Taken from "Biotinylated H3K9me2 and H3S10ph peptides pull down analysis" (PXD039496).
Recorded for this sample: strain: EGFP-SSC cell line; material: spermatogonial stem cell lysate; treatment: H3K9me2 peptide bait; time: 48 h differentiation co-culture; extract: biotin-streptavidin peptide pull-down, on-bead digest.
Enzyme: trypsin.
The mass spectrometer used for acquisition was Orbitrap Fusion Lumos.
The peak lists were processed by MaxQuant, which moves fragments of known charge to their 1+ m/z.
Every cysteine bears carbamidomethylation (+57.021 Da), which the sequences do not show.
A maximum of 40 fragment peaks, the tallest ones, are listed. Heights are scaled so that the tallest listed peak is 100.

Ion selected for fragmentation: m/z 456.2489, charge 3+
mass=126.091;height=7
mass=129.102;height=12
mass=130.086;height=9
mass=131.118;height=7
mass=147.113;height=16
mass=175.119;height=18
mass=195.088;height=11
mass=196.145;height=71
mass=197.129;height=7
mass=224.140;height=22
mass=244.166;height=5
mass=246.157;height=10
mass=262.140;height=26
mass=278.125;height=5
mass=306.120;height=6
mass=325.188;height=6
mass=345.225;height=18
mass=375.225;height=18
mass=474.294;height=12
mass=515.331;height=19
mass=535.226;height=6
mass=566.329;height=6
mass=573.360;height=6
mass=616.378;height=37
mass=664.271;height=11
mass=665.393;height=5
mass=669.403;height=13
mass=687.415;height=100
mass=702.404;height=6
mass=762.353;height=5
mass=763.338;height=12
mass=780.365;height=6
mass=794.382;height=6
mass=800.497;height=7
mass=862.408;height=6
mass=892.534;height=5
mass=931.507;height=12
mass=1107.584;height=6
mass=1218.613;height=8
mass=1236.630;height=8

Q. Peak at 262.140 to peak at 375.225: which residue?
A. Observed 113.085, residue mass 113.084, matched to leucine or isoleucine (L/I).

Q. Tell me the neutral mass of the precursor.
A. A neutral mass of 1365.725 Da follows from (m/z − 1.00728) × 3.

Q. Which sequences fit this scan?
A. LQGHTQEVVLDK
Estimated confidence: 0.99

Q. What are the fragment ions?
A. 147.113 (y1) | 262.140 (y2) | 375.225 (y3) | 474.294 (y4) | 573.360 (y5) | 702.404 (y6) | 931.507 (y8) | 794.382 (b7) | 129.102 (y1-18) | 130.086 (y1-17) | 1107.584 (y10-18) | 1236.630 (y11-17) | 224.140 (b2-18)

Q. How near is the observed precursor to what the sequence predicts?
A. The m/z should be 456.2490 in theory, so the error is -0.3 ppm.

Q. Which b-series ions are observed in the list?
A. b7.